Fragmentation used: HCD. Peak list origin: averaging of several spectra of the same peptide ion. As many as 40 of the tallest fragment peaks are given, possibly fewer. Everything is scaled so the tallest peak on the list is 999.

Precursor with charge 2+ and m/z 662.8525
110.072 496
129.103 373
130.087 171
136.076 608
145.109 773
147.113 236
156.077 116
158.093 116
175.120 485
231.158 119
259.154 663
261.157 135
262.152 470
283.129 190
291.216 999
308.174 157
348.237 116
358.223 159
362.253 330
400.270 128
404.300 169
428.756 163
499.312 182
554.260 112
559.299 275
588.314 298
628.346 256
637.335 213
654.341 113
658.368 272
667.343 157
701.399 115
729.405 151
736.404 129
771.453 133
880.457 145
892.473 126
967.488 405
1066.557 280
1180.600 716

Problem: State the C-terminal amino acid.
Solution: Arginine [R].

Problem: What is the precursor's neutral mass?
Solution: The m/z less the proton mass (1.00728), all multiplied by 2, is 1323.690 Da.

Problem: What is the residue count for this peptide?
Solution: Length: 10 residues.

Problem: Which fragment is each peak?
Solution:
175.120 → y1
262.152 → y2
554.260 → y4
667.343 → y5
880.457 → y7
967.488 → y8
1066.557 → y9
259.154 → b1
358.223 → b2
559.299 → b4
658.368 → b5
771.453 → b6
158.093 → y1-NH3
231.158 → a1
654.341 → prec-NH3++
136.076 → Imm-Y
145.109 → tag ion

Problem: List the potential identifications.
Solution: (itraq4)-NVSNVLYESR
Confidence in the match: 99%

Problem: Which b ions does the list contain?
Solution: b1, b2, b4, b5 and b6.

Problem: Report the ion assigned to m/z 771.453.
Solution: Peak m/z 771.453 -> b6: the first 6 residues (NVSNVL), charge 1+.